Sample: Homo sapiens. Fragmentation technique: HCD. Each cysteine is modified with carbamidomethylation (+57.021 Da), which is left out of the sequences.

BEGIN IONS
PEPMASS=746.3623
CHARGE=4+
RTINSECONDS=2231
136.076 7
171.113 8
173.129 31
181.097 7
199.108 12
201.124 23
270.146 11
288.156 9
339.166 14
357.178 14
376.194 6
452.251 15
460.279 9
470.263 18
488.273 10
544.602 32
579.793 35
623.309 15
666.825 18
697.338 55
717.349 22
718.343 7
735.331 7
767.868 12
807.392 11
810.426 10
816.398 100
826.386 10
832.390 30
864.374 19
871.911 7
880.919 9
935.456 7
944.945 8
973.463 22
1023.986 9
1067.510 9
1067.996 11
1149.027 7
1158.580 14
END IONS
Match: SLSSLPTYSTGGAEPTTSSPGGHLPSHGSGR
Assignment confidence: 0.99
Modifications: none
Chemical formula: C125H196N38O47
Precursor error: +2.9 ppm
Intensity explained: 87%
Cleavages seen: 18 of 30
Observed mass: 2981.420 Da
Residues whose order the peaks leave open: S1-L2, S4-L5, P6-T7, G12-A13, P20-H23, P25-H27, G28-R31
Peak identities: 816.40 y17++, 697.34 y7+, 579.79 y12++, 544.60 y17+++, 173.13 a2+, 832.39 y26+++, 201.12 b2+, 973.46 y21++, 717.35 y15++, 470.26 b5-H2O+, 666.83 y14++, 623.31 y13++, 1158.58 y12+, 357.18 b4-H2O+, 199.11 internal PT, 767.87 y16++, 807.39 y17-H2O++, 270.15 b3-H2O+, 488.27 b5+, 810.43 y8+, 1067.51 y23++, 880.92 y18++, 1023.99 y22++, 460.28 a5+, 288.16 b3+, 944.95 y20++, 171.11 internal PT-CO, 1149.03 y24++, 871.91 y18-H2O++, 181.10 internal PT-H2O, 136.08 imm Y, 376.19 y4+